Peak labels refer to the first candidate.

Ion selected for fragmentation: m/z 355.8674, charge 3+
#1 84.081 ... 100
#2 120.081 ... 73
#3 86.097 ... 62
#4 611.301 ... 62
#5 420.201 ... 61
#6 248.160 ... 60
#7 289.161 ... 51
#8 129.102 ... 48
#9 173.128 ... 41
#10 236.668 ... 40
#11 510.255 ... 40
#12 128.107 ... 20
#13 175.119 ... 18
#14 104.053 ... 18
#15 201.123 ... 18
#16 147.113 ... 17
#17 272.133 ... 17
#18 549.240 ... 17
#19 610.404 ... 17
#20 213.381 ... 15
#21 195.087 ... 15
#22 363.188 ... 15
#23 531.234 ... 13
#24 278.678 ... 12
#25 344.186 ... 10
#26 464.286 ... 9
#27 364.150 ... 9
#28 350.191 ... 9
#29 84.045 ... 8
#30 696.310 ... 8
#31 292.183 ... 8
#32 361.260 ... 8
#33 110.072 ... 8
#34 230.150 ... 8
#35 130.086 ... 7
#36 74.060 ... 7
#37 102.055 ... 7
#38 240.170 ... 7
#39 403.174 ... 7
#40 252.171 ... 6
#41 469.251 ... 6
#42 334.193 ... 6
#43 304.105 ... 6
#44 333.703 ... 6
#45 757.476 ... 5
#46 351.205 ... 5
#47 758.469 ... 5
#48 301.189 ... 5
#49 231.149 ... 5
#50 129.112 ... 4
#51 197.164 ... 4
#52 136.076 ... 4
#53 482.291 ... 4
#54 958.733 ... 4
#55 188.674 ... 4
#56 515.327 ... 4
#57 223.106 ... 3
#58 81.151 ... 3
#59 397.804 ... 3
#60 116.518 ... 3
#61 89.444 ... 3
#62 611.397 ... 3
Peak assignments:
mz,ion
175.119,y1+ +R
289.161,y2+ +N
420.201,y3+ +M
549.240,y4+ +E
696.310,y5+ +F
469.251,y7++ +KL
129.102,b2++ +KK
272.133,y2-NH3+
403.174,y3-NH3+
531.234,y4-H2O+
240.170,b2-NH3+
350.191,precursor-NH3+++
84.045,E-H2O immonium
84.081,K-NH3 immonium
86.097,L/I immonium
102.055,E immonium
104.053,M immonium
120.081,F immonium
129.112,R immonium
Proposed peptide: KKLFEMNR (confidence 99%)
Modified residues: none
Intensity explained: 50%
Backbone bonds with an ion: 7 of 7
Observed mass: 1064.580 Da

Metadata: This one is from Maribacter sp. MAR_2009_72. Recorded for this sample: strain: MAR_2009_72 (DSM 29384); material: cells; medium: HaHa_100V with 0.3 g/L casamino acids; treatment: galactose; dose: 2 g/L; time: harvest at OD600 0.25. Enzymatic digestion was performed using trypsin. Fragmentation by HCD; spectra measured on Q Exactive HF.